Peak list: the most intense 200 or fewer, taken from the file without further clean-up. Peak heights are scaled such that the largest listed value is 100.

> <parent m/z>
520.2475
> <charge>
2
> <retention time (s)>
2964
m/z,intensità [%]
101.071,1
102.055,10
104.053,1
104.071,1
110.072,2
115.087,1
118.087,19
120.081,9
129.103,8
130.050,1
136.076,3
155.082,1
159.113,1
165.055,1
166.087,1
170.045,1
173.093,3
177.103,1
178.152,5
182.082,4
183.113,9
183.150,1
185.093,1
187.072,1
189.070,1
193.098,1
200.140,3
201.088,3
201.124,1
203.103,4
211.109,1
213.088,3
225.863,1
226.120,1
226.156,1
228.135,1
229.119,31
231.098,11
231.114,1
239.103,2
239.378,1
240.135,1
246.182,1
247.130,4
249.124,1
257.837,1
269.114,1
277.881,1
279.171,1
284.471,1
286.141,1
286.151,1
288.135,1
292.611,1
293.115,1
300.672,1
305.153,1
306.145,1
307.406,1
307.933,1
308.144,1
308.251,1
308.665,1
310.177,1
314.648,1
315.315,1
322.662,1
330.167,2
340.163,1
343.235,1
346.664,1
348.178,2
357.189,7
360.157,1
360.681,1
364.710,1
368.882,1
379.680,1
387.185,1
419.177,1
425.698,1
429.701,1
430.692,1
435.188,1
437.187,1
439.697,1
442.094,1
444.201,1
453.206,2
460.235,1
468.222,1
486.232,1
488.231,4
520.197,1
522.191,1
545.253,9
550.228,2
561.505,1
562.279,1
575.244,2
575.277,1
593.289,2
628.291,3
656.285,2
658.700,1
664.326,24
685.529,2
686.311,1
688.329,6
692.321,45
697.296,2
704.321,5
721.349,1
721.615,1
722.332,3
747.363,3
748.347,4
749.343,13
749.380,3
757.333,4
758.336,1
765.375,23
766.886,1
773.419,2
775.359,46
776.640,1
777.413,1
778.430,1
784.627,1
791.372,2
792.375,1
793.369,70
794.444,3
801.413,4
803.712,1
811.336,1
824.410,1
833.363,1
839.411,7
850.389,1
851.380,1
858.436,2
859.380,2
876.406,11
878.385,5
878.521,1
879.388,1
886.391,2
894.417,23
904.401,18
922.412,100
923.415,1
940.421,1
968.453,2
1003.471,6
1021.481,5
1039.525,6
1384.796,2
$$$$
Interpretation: AERMGFTEV
Assignment confidence: confident, 99%
PTMs: none
Monoisotopic mass: 1038.4804 Da
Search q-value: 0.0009
Taxon: Homo sapiens
Stretches of unproven order: none
Peaks accounted for: 102.06 -> immonium E, 104.05 -> immonium M, 118.09 -> y1+, 120.08 -> immonium F, 173.09 -> a2+, 189.07 -> internal MG, 201.09 -> b2+, 203.10 -> internal TE-CO, 213.09 -> internal TE-H2O, 229.12 -> y2-H2O+, 231.10 -> internal TE, 231.11 -> internal FT-H2O, 247.13 -> y2+, 249.12 -> internal FT, 286.15 -> internal ER, 288.14 -> internal GFT-H2O, 306.15 -> internal GFT, 330.17 -> y3-H2O+, 340.16 -> b3-NH3+, 346.66 -> b6++, 348.18 -> y3+, 357.19 -> b3+, 435.19 -> internal GFTE, 437.19 -> internal MGFT, 460.24 -> a4+, 488.23 -> b4+, 545.25 -> b5+, 664.33 -> a6+, 692.32 -> b6+, 765.38 -> a7+, 775.36 -> b7-H2O+, 793.37 -> b7+, 839.41 -> y7+, 894.42 -> a8+, 904.40 -> b8-H2O+, 922.41 -> b8+, 923.42 -> b8+ isotope, 968.45 -> y8+

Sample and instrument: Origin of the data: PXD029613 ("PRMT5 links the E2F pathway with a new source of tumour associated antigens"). Biological source: Homo sapiens. Recorded for this sample: strain: HCT116; material: colon cancer cells. Sample preparation did not include digestion with a protease. Analysis was carried out on Orbitrap Fusion Lumos.